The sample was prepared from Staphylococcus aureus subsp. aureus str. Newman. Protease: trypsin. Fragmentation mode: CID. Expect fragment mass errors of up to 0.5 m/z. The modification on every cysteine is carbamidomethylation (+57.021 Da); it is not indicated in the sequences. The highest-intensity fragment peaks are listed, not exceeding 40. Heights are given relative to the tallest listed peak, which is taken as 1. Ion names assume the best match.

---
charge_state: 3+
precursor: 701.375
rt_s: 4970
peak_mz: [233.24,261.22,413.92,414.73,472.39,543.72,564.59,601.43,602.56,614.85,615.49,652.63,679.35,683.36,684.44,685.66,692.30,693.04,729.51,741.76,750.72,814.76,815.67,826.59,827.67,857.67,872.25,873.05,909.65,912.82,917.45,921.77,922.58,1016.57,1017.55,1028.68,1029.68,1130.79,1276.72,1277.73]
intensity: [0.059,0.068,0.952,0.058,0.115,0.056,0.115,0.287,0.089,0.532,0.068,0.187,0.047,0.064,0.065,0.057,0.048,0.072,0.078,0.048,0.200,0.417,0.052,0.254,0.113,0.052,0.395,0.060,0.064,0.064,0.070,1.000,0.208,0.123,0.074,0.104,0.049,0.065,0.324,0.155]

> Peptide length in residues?
18 residues long.

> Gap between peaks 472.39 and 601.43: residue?
Subtraction gives 129.04, which matches the residue mass of glutamate (E) (129.04).

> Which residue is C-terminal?
R, arginine.

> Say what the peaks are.
y4 at 472.39, y5 +E at 601.43, y6 +K at 729.51, y7 +P at 826.59, y7^2+ at 413.92, y9 +SD at 1028.68, y10^2+ +V at 564.59, y13^2+ +ENE at 750.72, y14^2+ +K at 814.76, y15^2+ +D at 872.25, y16^2+ +V at 921.77, y16^3+ at 614.85, y17^3+ +I at 652.63, b2 +FI at 261.22, b11 at 1276.72, a2 at 233.24, y5 13C at 602.56, y7 13C at 827.67, y9 13C at 1029.68, b11 13C at 1277.73

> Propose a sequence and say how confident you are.
- FIVDKENEVSDPKELIAR	99%

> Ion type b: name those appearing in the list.
b2 and b11.

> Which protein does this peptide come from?
Cell division protein FtsA (ftsA, P63764), residues 131 to 148.

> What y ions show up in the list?
y4, y5, y6, y7, y9, y10, y13, y14, y15, y16 and y17.